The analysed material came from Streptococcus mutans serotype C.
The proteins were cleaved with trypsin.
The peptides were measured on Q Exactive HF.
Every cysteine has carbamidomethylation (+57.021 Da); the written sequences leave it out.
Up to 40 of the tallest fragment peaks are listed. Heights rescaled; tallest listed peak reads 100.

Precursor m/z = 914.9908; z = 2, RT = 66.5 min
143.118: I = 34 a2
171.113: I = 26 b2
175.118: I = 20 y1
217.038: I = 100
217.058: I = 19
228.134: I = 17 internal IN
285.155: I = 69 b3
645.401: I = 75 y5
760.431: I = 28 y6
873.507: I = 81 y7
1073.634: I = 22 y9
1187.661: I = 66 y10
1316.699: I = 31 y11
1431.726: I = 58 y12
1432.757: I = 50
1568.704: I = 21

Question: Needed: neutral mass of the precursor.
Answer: 1827.967 Da = 2 × (m/z − 1.00728).

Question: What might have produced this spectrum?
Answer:
  GINLDENSIIDTQIKR: confident